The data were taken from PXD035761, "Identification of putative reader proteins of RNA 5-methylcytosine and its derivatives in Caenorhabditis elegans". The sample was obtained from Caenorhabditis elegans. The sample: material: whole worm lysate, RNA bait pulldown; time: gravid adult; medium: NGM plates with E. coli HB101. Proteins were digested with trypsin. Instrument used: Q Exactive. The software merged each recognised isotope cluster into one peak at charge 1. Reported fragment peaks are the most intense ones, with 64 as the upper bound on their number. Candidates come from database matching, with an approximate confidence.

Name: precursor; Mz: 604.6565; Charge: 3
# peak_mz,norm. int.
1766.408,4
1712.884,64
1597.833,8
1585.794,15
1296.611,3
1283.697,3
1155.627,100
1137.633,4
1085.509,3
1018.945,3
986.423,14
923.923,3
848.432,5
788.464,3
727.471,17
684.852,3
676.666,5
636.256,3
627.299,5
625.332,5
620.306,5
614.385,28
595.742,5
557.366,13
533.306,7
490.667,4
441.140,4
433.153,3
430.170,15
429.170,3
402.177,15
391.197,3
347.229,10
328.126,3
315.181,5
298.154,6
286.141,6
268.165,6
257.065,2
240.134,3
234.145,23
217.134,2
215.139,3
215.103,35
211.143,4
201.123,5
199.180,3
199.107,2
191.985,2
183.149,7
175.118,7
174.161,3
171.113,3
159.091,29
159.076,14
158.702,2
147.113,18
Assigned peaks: y1 = 147.113 | W immonium = 159.091 | internal IG = 171.113 | internal PL-CO = 183.149 | internal IS = 201.123 | internal PL = 211.143 | b2 = 215.103 | y2 = 234.145 | internal IGP = 268.165 | b3 = 286.141 | internal WK = 315.181 | y3 = 347.229 | internal N[+0.9840]AGW = 430.170 | y5 = 557.366 | y6 = 614.385 | y7 = 727.471 | y16-NH3^2 = 848.432 | y11 = 1155.627 | y16 = 1712.884
Likeliest peptide: VN[+0.9840]AGWKPDTDIGPLISK (98%)
Molecular formula: C82H130N20O26; Precursor mass error: +0.6 ppm; Intensity explained: 68%; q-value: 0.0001; Protein match: Probable methylmalonate-semialdehyde/malonate-semialdehyde dehydrogenase [acylating], mitochondrial (alh-8, P52713); Position in protein: 335-351; Species: Caenorhabditis elegans; Residues the ladder does not order: G4-K6, P7-D10, P13-L14